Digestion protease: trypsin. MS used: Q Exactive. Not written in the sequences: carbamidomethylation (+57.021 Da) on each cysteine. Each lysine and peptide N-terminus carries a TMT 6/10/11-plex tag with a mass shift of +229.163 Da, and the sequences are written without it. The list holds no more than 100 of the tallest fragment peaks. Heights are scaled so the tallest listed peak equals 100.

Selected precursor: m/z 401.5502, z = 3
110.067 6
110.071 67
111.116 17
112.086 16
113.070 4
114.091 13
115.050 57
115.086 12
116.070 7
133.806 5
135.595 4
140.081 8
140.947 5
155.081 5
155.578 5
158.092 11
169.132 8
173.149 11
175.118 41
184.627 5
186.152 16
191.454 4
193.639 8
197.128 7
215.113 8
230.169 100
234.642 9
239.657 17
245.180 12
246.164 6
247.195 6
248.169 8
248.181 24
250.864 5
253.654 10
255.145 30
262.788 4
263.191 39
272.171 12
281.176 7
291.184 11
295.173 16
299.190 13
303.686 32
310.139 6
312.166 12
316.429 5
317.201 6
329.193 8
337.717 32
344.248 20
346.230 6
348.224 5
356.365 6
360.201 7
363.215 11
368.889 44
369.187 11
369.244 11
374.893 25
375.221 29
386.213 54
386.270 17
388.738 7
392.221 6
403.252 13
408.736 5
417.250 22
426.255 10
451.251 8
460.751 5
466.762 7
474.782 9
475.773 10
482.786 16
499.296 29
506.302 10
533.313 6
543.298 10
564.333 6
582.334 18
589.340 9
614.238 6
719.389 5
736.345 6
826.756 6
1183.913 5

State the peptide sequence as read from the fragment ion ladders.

A precursor at m/z 401.5502 with charge 3+ means a neutral mass of 1201.629 Da.

y ladder, starting at 19.018 for water plus a proton, read from the C-terminus:
y1 175.118: +156.100 = R
y2 272.171: +97.053 = P
y3 329.193: +57.022 = G
y4 386.213: +57.020 = G
y5 499.296: +113.083 = L/I
Taking the last y ion from MH+ leaves 703.34 = a stretch that the mass alone does not identify

Result: {703.34}LGGPR, incomplete where a mass is shown. L stands for leucine or isoleucine, which have the same mass.

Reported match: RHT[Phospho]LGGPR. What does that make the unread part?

703.34: [TMT6plex]-RHT[Phospho], 703.337 by calculation
Peptide mass: 1201.628 Da (calculated).

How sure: 0.99
Fragment assignments: 175.118 [y1], 272.171 [y2], 329.193 [y3], 386.213 [y4], 499.296 [y5], 386.270 [b1], 193.639 [b1^2+], 158.092 [y1-NH3], 255.145 [y2-NH3], 312.166 [y3-NH3], 369.187 [y4-NH3], 582.334 [y6-H3PO4], 719.389 [y7-H3PO4], 360.201 [y7-H3PO4^2+], 506.302 [b2-NH3], 253.654 [b2-NH3^2+], 303.686 [b3-H3PO4^2+], 388.738 [b5-H3PO4^2+], 417.250 [b6-H3PO4^2+], 368.889 [p-H3PO4^3+], 110.071 [imm H], 112.086 [imm R-NH3], 230.169 [whole tag]